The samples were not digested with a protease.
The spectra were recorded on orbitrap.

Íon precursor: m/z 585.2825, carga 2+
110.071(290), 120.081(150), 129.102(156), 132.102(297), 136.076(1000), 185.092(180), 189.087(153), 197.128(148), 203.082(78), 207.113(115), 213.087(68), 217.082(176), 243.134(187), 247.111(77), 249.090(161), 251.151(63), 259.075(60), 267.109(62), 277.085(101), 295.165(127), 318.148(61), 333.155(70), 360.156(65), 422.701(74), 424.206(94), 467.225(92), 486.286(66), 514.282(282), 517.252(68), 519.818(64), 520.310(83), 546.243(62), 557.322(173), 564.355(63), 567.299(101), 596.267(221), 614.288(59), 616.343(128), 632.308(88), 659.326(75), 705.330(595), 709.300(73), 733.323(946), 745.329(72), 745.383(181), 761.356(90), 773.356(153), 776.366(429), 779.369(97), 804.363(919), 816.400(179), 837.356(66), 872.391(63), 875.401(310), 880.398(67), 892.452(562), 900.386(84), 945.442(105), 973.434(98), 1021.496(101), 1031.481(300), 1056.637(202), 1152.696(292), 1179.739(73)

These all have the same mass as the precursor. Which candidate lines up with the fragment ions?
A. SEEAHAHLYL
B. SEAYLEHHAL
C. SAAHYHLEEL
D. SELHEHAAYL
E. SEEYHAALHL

The answer is D.

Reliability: near certain
Assignments: 136.076 [imm(Y)] | 733.323 [b6] | 804.363 [b7] | 705.330 [a6] | 776.366 [a7] | 875.401 [b8] | 132.102 [y1] | 110.071 [imm(H)] | 596.267 [b5] | 217.082 [b2] | 189.087 [a2] | 295.165 [y2] | 467.225 [b4] | 517.252 [internal-LHEH]